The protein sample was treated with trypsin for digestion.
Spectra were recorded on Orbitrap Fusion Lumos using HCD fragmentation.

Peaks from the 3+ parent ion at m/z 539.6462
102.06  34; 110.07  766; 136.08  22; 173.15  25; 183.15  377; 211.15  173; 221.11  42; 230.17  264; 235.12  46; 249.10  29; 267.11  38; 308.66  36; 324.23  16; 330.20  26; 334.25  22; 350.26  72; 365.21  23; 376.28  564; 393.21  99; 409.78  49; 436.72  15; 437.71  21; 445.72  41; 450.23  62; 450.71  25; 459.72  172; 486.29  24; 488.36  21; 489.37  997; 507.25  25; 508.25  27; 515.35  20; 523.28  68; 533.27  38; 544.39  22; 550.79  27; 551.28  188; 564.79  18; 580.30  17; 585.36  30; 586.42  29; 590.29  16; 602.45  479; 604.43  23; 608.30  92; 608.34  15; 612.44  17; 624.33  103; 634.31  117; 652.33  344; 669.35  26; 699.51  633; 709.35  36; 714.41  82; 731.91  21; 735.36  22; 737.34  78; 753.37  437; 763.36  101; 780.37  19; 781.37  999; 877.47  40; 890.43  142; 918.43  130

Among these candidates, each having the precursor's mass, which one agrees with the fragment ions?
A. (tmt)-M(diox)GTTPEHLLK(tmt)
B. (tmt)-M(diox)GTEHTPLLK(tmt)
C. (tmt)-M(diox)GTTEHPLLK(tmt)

(tmt)-M(diox)GTTEHPLLK(tmt), candidate C. The matched b and y ions number 9 for A, 12 for B and 14 for C.

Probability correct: 0.90
Assigned peaks: 102.06 [immonium E]; 110.07 [immonium H]; 183.15 [int PL-CO]; 211.15 [int PL]; 230.17 [whole tag]; 235.12 [int HP]; 249.10 [int EH-H2O]; 267.11 [int EH]; 324.23 [int PLL]; 350.26 [y4++]; 365.21 [a1]; 376.28 [y1]; 393.21 [b1]; 450.23 [b2]; 450.71 [b6-H2O++]; 459.72 [b6++]; 489.37 [y2]; 508.25 [b7++]; 523.28 [a3]; 533.27 [b3-H2O]; 551.28 [b3]; 564.79 [b8++]; 602.45 [y3]; 624.33 [a4]; 634.31 [b4-H2O]; 652.33 [b4]; 699.51 [y4]; 753.37 [a5]; 763.36 [b5-H2O]; 781.37 [b5]; 890.43 [a6]; 918.43 [b6]